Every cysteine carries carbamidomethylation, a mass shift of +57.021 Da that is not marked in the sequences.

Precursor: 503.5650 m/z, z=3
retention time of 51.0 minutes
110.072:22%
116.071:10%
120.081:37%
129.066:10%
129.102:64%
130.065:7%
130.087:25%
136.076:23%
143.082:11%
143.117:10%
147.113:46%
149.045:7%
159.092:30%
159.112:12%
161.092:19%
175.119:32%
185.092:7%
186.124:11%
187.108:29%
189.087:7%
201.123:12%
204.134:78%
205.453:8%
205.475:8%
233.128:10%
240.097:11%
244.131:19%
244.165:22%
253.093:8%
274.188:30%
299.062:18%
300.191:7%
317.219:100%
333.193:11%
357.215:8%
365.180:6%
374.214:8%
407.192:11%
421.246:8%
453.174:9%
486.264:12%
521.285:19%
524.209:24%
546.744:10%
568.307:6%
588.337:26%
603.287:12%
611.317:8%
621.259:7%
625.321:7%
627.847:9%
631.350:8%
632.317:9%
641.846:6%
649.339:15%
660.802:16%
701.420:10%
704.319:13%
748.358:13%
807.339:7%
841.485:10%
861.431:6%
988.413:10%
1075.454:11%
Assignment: TSDLMDRNNEWK 0.99
Molecular formula: C62H97N19O23S; Calculated mass: 1507.6725 Da; Intensity explained: 24%; Backbone bonds with an ion: 6 of 11; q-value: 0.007; Species: Homo sapiens; Measured neutral mass: 1507.673 Da
Fragment annotation:
- y1-H2O, 129.102
- y1-NH3, 130.087
- y1, 147.113
- imm. W, 159.092
- a2, 161.092
- b2, 189.087
- y2, 333.193
- y8 2+, 546.744
- y9 2+, 603.287
- y10 2+, 660.802
- y11 2+, 704.319
- y8-NH3, 1075.454

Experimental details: In terms of species, the sample is from Homo sapiens. Sample details: material: cells; extract: anti-Flag immunoprecipitation. Digested with trypsin. Note that the data were acquired on Q Exactive HF with HCD fragmentation.